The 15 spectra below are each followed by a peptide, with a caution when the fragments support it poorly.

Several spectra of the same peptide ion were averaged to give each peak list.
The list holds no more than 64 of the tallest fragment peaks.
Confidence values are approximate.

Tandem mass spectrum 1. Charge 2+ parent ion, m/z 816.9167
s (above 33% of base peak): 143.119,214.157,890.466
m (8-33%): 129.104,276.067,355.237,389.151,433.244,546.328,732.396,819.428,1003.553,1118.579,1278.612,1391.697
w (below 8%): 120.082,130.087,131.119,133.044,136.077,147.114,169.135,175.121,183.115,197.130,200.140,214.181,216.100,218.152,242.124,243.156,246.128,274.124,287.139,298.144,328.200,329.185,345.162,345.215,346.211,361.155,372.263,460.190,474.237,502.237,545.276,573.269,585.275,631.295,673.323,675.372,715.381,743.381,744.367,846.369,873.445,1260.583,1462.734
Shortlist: {"[+57.0215]-LALC[+57.0215]DIASGEISQAK": "99%"}
Bond coverage: 14 of 14
Identified fragments: 147.114 y1 +K, 218.152 y2 +A, 346.211 y3 +Q, 433.244 y4 +S, 546.328 y5 +I, 675.372 y6 +E, 732.396 y7 +G, 819.428 y8 +S, 890.466 y9 +A, 1003.553 y10 +I, 1118.579 y11 +D, 1278.612 y12 +C[+57.0215], 1391.697 y13 +L, 1462.734 y14 +A, 355.237 b3 +[+57.0215]-LAL, 743.381 b6 +C[+57.0215]DI, 129.104 y1-H2O, 130.087 y1-NH3, 200.140 y2-H2O, 328.200 y3-H2O, 329.185 y3-NH3, 873.445 y9-NH3, 631.295 y12-NH3 2+, 143.119 a1, 214.157 a2, 715.381 a6, 216.100 int SQ, 246.128 int LC[+57.0215]-CO, 274.124 int LC[+57.0215], 276.067 int C[+57.0215]D, 287.139 int SQA, 345.162 int ALC[+57.0215], 389.151 int LC[+57.0215]D, 460.190 int ALC[+57.0215]D, 502.237 int LC[+57.0215]DI, 133.044 imm. C(cam)

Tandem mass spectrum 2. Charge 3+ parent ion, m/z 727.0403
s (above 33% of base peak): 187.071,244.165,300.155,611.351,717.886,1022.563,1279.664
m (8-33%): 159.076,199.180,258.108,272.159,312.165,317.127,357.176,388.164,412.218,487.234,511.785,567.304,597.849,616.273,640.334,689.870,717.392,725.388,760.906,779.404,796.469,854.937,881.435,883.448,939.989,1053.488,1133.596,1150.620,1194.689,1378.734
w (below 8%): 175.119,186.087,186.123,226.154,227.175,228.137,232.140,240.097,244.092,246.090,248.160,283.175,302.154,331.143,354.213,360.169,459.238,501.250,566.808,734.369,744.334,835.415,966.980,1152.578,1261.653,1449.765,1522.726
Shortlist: {"GEILGGMAAVEQPEK[+58.0055]PAAQPK": "60%"}
Identified fragments: 244.165 y2 +PK, 611.351 y6, 187.071 b2 +GE, 300.155 b3 +I, 226.154 y2-H2O, 354.213 y3-H2O, 1133.596 y10-H2O, 567.304 y10-H2O 2+, 717.392 y13-NH3 2+, 640.334 b7-H2O, 881.435 b10-H2O, 159.076 a2, 272.159 a3, 228.137 int LGG, 246.090 int GGM, 317.127 int GGMA, 331.143 int GMAA, 357.176 int VEQ, 717.886 y13-NH3 2+ 13C

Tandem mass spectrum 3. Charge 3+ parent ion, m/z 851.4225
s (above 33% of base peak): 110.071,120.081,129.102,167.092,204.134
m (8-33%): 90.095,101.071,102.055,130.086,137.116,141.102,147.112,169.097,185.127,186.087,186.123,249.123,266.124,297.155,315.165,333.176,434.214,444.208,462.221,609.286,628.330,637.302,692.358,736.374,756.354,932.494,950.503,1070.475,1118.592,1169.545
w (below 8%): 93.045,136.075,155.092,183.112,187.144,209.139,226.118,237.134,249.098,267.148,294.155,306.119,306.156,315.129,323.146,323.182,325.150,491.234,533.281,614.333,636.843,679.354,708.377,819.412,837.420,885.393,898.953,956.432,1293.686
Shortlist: {"GKEQH[+57.0215]VTIPAHQVNAEFFEEGK": "65%", "[+57.0215]-GKEQHVTIPAHQVNAEFFEEGK": "20%", "GKE[+57.0215]QHVTIPAHQVNAEFFEEGK": "5%"}
These differ only in where the modification sits.
Identified fragments (first sequence): 147.112 y1 +K, 204.134 y2 +G, 333.176 y3 +E, 167.092 y3 2+, 462.221 y4 +E, 609.286 y5 +F, 756.354 y6 +F, 885.393 y7 +E, 956.432 y8 +A, 1070.475 y9 +N, 1169.545 y10 +V, 186.123 b2 +GK, 315.165 b3 +E, 637.302 b5 +QH[+57.0215], 736.374 b6 +V, 837.420 b7 +T, 950.503 b8 +I, 1118.592 b10 +PA, 628.330 b11 2+ +H, 692.358 b12 2+ +Q, 898.953 b16 2+, 129.102 y1-H2O, 130.086 y1-NH3, 444.208 y4-H2O, 169.097 b2-NH3, 297.155 b3-H2O, 819.412 b7-H2O, 932.494 b8-H2O, 708.377 a6, 186.087 int NA, 266.124 int HQ, 294.155 int H[+57.0215]V, 306.156 int PAH, 315.129 int NAE, 323.146 int QH[+57.0215], 434.214 int PAHQ, 533.281 int PAHQV, 101.071 imm. Q, 102.055 imm. E, 110.071 imm. H, 120.081 imm. F

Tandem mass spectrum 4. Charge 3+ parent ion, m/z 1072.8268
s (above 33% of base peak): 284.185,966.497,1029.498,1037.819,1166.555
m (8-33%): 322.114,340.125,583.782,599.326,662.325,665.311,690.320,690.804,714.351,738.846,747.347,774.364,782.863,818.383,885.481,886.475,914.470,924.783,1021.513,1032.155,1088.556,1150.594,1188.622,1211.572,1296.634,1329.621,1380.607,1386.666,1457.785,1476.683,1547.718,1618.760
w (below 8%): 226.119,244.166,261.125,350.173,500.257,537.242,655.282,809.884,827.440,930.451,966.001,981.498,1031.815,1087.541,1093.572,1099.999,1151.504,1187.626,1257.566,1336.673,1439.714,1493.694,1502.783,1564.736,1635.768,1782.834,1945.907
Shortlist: {"DSHPM[+57.0215]AVMC[+57.0215]GITGALAAFYHDSLDVNNPR": "95%"}
Bond coverage: 14 of 28
Identified fragments: 500.257 y4, 599.326 y5 +V, 714.351 y6 +D, 827.440 y7 +L, 914.470 y8 +S, 1029.498 y9 +D, 1166.555 y10 +H, 583.782 y10 2+, 1329.621 y11 +Y, 665.311 y11 2+, 1476.683 y12 +F, 738.846 y12 2+, 1547.718 y13 +A, 774.364 y13 2+, 1618.760 y14 +A, 809.884 y14 2+, 930.451 y17 2+ +GAL, 1211.572 y22 2+, 340.125 b3 +DSH, 322.114 b3-H2O

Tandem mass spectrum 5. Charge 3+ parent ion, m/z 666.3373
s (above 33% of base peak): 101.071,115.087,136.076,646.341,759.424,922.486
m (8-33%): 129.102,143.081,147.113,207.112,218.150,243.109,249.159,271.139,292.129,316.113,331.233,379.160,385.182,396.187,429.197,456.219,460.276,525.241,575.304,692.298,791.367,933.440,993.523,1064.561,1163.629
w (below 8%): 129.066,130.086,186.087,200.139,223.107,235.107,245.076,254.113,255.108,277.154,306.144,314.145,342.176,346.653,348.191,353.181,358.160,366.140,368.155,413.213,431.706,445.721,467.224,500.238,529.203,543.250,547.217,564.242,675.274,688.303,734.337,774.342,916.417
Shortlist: {"[+43.0058]-VQNASYQVAAYLADEIAK": "99%"}
Bond coverage: 16 of 17
Identified fragments: 147.113 y1 +K, 218.150 y2 +A, 331.233 y3 +I, 460.276 y4 +E, 575.304 y5 +D, 646.341 y6 +A, 759.424 y7 +L, 922.486 y8 +Y, 993.523 y9 +A, 1064.561 y10 +A, 1163.629 y11 +V, 143.081 b1 +[+43.0058]-V, 271.139 b2 +Q, 385.182 b3 +N, 456.219 b4 +A, 543.250 b5 +S, 933.440 b8 +YQV, 129.102 y1-H2O, 130.086 y1-NH3, 200.139 y2-H2O, 254.113 b2-NH3, 368.155 b3-NH3, 525.241 b5-H2O, 688.303 b6-H2O, 916.417 b8-NH3, 115.087 a1, 186.087 int NA, 207.112 int AY-CO, 235.107 int AY, 243.109 int QN, 245.076 int DE, 249.159 int YL-CO, 277.154 int YL, 292.129 int YQ, 306.144 int AAY, 314.145 int QNA, 316.113 int ADE, 348.191 int AYL, 358.160 int DEI, 379.160 int SYQ, 429.197 int LADE, 101.071 imm. Q, 136.076 imm. Y

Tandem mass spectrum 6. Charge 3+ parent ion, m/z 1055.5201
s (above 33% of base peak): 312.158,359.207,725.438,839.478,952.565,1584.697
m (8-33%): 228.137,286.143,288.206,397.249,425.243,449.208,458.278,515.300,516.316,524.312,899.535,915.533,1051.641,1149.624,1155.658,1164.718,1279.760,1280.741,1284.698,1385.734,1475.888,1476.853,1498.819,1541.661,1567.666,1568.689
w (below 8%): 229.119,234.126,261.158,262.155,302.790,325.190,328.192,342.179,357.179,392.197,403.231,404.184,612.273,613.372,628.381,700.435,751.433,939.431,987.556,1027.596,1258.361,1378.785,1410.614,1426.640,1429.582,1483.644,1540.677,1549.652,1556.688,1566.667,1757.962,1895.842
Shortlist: {"[+100.0160]-INPIEDMPYDENGTPVDIVLNPLGVPSR": "90%"}
Bond coverage: 12 of 27
Identified fragments: 262.155 y2 +SR, 359.207 y3 +P, 458.278 y4 +V, 515.300 y5 +G, 628.381 y6 +L, 725.438 y7 +P, 839.478 y8 +N, 952.565 y9 +L, 1051.641 y10 +V, 1164.718 y11 +I, 1279.760 y12 +D, 1475.888 y14 +PV, 342.179 y3-NH3, 312.158 int PVD, 325.190 int NPI, 328.192 int VDI, 425.243 int PVDI, 524.312 int PVDIV

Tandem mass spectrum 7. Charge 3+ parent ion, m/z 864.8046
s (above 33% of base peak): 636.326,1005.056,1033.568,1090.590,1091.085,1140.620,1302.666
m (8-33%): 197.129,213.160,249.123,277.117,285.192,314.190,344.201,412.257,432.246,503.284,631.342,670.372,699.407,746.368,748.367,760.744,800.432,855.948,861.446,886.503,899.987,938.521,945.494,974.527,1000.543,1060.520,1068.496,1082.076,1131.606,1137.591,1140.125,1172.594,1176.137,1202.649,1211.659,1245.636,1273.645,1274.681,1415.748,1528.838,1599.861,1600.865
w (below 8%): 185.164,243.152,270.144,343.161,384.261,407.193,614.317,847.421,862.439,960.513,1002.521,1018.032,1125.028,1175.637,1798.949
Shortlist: {"AVAAVNGPIAQALIGK[+58.0055]DAKDQAGIDK": "90%"}
Bond coverage: 11 of 25
Identified fragments: 432.246 y4, 503.284 y5 +A, 631.342 y6 +Q, 746.368 y7 +D, 945.494 y9 +AK, 1060.520 y10 +D, 1600.865 y15, 1091.085 y21 2+, 1140.620 y22 2+ +V, 1176.137 y23 2+ +A, 1211.659 y24 2+ +A, 412.257 b5, 614.317 y6-NH3, 855.948 y16-H2O 2+, 1082.076 y21-H2O 2+, 1131.606 y22-H2O 2+, 1202.649 y24-H2O 2+, 974.527 b11-H2O, 384.261 a5

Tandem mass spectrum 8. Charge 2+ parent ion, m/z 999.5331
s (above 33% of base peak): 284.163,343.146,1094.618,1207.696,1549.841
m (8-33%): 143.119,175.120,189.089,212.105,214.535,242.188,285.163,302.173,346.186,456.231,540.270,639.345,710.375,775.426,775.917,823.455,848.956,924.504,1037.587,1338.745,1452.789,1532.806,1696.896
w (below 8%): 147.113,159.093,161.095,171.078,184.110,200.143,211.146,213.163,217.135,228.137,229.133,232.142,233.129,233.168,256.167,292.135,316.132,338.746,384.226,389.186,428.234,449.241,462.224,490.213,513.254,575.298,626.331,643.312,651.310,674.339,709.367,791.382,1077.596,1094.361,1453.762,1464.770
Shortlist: {"STIFPNMIGLTIAVH[+57.0215]NGR": "99%"}
Bond coverage: 16 of 17
Identified fragments: 175.120 y1 +R, 232.142 y2 +G, 346.186 y3 +N, 540.270 y4 +H[+57.0215], 639.345 y5 +V, 710.375 y6 +A, 823.455 y7 +I, 924.504 y8 +T, 1037.587 y9 +L, 1094.618 y10 +G, 1207.696 y11 +I, 1338.745 y12 +M, 1452.789 y13 +N, 1549.841 y14 +P, 775.426 y14 2+, 1696.896 y15 +F, 848.956 y15 2+, 189.089 b2 +ST, 302.173 b3 +I, 449.241 b4 +F, 791.382 b7 +PNM, 1077.596 y10-NH3, 1532.806 y14-NH3, 171.078 b2-H2O, 284.163 b3-H2O, 643.312 b6-NH3, 161.095 a2, 184.110 int PN-CO, 212.105 int PN, 343.146 int PNM, 456.231 int PNMI, 490.213 int FPNM, 513.254 int PNMIG, 626.331 int PNMIGL, 285.163 b3-H2O 13C, 775.917 y14 2+ 13C

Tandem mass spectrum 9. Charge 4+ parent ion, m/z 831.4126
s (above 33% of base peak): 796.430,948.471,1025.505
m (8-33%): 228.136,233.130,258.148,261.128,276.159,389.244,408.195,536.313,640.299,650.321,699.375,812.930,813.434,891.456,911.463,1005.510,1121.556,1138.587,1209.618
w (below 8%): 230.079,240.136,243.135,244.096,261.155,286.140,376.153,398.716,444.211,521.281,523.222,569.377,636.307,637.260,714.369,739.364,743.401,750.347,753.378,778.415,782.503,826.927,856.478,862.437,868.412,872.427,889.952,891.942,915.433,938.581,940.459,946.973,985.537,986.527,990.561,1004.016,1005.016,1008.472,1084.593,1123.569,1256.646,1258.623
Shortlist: {"[+100.0160]-ELGTKDDLLEVAMELENIALNDPYFIEK": "90%"}
Bond coverage: 10 of 27
Identified fragments: 276.159 y2 +EK, 389.244 y3 +I, 536.313 y4 +F, 699.375 y5 +Y, 796.430 y6 +P, 398.716 y6 2+, 911.463 y7 +D, 1025.505 y8 +N, 1138.587 y9 +L, 1209.618 y10 +A, 1005.510 y17 2+, 258.148 y2-H2O, 778.415 y6-H2O, 1008.472 y8-NH3, 1121.556 y9-NH3, 826.927 precursor-H2O 4+, 228.136 int NI, 230.079 int ND, 233.130 int PY-CO, 243.135 int LE, 244.096 int EN, 261.128 int PY, 376.153 int DPY, 408.195 int PYF, 521.281 int PYFI, 523.222 int DPYF, 650.321 int PYFIE

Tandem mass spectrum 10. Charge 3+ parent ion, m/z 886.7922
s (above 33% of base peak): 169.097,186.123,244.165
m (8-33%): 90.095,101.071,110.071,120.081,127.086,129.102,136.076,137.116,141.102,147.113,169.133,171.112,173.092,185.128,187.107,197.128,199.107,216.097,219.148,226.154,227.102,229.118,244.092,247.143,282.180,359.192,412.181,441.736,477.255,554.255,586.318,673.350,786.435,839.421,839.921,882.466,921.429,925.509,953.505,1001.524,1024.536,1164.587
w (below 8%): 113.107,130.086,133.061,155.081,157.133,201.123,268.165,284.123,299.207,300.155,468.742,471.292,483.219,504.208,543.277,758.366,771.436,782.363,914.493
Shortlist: {"ATLK[+58.0055]PEGQAALDQLYSQLSNLDPK": "90%"}
Bond coverage: 10 of 23
Identified fragments: 147.113 y1 +K, 244.165 y2 +P, 359.192 y3 +D, 586.318 y5 +NL, 673.350 y6 +S, 786.435 y7 +L, 914.493 y8 +Q, 1001.524 y9 +S, 1164.587 y10 +Y, 173.092 b2 +AT, 129.102 y1-H2O, 130.086 y1-NH3, 226.154 y2-H2O, 155.081 b2-H2O, 268.165 b3-H2O, 468.742 b9-H2O 2+, 284.123 int PEG, 300.155 int ALD, 412.181 int PEGQ, 483.219 int PEGQA, 554.255 int PEGQAA, 101.071 imm. Q, 136.076 imm. Y

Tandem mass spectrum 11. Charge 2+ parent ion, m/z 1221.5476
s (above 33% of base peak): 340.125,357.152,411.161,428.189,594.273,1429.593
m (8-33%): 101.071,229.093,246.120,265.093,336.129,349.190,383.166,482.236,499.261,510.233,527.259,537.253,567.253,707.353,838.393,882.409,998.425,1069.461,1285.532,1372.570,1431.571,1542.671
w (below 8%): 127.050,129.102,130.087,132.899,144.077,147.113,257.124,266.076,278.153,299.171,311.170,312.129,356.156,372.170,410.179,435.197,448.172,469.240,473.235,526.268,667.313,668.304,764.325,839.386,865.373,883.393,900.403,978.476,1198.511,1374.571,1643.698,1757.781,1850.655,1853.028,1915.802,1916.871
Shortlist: {"[+57.0215]-NGQAVGTNTIGSSEAC[+57.0215]MLGGMAMK": "99%"}
Bond coverage: 20 of 23
Identified fragments: 147.113 y1 +K, 278.153 y2 +M, 349.190 y3 +A, 537.253 y5 +GM, 594.273 y6 +G, 707.353 y7 +L, 838.393 y8 +M, 998.425 y9 +C[+57.0215], 1069.461 y10 +A, 1198.511 y11 +E, 1285.532 y12 +S, 1372.570 y13 +S, 1429.593 y14 +G, 1542.671 y15 +I, 1643.698 y16 +T, 1757.781 y17 +N, 1915.802 y19 +GT, 229.093 b2 +[+57.0215]-NG, 357.152 b3 +Q, 428.189 b4 +A, 527.259 b5 +V, 900.403 b9, 129.102 y1-H2O, 130.087 y1-NH3, 340.125 b3-NH3, 410.179 b4-H2O, 411.161 b4-NH3, 510.233 b5-NH3, 567.253 b6-NH3, 667.313 b7-H2O, 668.304 b7-NH3, 882.409 b9-H2O, 883.393 b9-NH3, 144.077 a1, 499.261 a5, 257.124 int GQA, 299.171 int QAV, 101.071 imm. Q, 839.386 y8 13C

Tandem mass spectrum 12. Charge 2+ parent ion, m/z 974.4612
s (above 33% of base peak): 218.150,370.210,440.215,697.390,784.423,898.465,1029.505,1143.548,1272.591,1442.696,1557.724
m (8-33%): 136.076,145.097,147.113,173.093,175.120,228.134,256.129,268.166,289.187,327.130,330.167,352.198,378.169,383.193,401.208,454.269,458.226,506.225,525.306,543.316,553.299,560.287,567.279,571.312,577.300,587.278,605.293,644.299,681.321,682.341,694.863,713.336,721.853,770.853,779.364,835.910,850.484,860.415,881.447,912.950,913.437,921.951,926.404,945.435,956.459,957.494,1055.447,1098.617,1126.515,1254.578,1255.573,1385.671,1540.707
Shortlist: {"ATIDGLENMNSPEM[+57.0215]VAAK": "60%", "ATIDGLENM[+57.0215]NSPEMVAAK": "25%"}
These differ only in where the modification sits.
Identified fragments (first sequence): 147.113 y1 +K, 218.150 y2 +A, 289.187 y3 +A, 173.093 b2 +AT, 401.208 b4 +ID, 458.226 b5 +G, 571.312 b6 +L, 945.435 b9 +ENM, 268.166 b3-H2O, 383.193 b4-H2O, 440.215 b5-H2O, 553.299 b6-H2O, 682.341 b7-H2O, 145.097 a2, 543.316 a6, 330.167 int TID

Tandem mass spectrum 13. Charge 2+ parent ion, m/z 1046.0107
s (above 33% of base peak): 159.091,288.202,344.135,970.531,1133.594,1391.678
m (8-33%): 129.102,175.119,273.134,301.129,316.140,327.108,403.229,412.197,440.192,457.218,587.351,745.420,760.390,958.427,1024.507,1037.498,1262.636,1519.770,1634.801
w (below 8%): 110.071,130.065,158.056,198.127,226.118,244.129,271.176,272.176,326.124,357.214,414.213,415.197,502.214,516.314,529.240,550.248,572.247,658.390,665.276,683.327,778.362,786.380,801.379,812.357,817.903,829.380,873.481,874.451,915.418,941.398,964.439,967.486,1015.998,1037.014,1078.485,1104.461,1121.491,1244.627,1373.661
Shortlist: {"[+43.0058]-NWIDKEEYPQSAAIDLR": "99%"}
Bond coverage: 16 of 16
Identified fragments: 175.119 y1 +R, 288.202 y2 +L, 403.229 y3 +D, 516.314 y4 +I, 587.351 y5 +A, 658.390 y6 +A, 745.420 y7 +S, 873.481 y8 +Q, 970.531 y9 +P, 1133.594 y10 +Y, 1262.636 y11 +E, 1391.678 y12 +E, 1519.770 y13 +K, 760.390 y13 2+, 1634.801 y14 +D, 817.903 y14 2+, 874.451 y15 2+ +I, 967.486 y16 2+ +W, 158.056 b1 +[+43.0058]-N, 344.135 b2 +W, 457.218 b3 +I, 572.247 b4 +D, 829.380 b6 +KE, 958.427 b7 +E, 1121.491 b8 +Y, 271.176 y2-NH3, 1244.627 y11-H2O, 1373.661 y12-H2O, 326.124 b2-H2O, 327.108 b2-NH3, 440.192 b3-NH3, 812.357 b6-NH3, 941.398 b7-NH3, 1104.461 b8-NH3, 316.140 a2, 801.379 a6, 1037.014 precursor-H2O 2+, 1037.498 precursor-NH3 2+, 198.127 int PQ-CO, 226.118 int PQ, 244.129 int DK, 357.214 int IDK, 415.197 int WID, 502.214 int DKEE, 550.248 int KEEY, 159.091 imm. W

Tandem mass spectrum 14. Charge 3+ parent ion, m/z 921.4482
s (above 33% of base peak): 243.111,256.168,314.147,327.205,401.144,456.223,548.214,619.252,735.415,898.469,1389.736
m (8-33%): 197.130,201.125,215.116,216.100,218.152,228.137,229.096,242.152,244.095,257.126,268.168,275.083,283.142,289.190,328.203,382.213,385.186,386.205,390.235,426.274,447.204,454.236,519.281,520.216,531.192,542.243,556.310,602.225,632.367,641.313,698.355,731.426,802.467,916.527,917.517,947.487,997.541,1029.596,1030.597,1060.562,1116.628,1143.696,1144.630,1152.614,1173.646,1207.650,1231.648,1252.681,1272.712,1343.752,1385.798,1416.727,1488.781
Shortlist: {"E[+43.9898]NNFALPAVNC[+57.0215]VGTDSINAVLETAAK": "99%"}
Bond coverage: 13 of 25
Identified fragments: 218.152 y2 +AK, 289.190 y3 +A, 390.235 y4 +T, 519.281 y5 +E, 632.367 y6 +L, 731.426 y7 +V, 802.467 y8 +A, 916.527 y9 +N, 1029.596 y10 +I, 1116.628 y11 +S, 1231.648 y12 +D, 1389.736 y14 +GT, 1488.781 y15 +V, 201.125 y2-NH3, 898.469 y9-H2O, 531.192 b4-H2O, 602.225 b5-H2O, 268.168 int PAV, 382.213 int PAVN, 386.205 int SINA, 447.204 int NNFA, 542.243 int PAVNC[+57.0215], 641.313 int PAVNC[+57.0215]V, 917.517 y9 13C, 1030.597 y10 13C

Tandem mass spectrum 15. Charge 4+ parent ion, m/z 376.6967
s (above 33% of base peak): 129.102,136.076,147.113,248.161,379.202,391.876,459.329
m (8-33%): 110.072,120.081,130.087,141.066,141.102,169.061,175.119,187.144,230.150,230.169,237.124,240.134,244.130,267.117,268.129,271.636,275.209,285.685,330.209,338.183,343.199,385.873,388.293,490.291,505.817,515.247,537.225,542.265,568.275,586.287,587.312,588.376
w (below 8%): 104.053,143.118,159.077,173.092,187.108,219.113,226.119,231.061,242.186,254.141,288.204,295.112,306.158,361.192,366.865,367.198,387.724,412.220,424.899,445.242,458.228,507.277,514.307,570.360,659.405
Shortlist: {"EGVS[+114.0429]KDDAEALKK": "99%"}
Bond coverage: 8 of 12
Identified fragments: 147.113 y1 +K, 275.209 y2 +K, 388.293 y3 +L, 459.329 y4 +A, 230.169 y4 2+, 588.376 y5 +E, 659.405 y6 +A, 330.209 y6 2+, 387.724 y7 2+ +D, 445.242 y8 2+ +D, 129.102 y1-H2O, 130.087 y1-NH3, 570.360 y5-H2O, 285.685 y5-H2O 2+, 169.061 b2-H2O, 268.129 b3-H2O, 159.077 a2

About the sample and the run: Source species: Escherichia coli. The spectra were recorded with HCD fragmentation.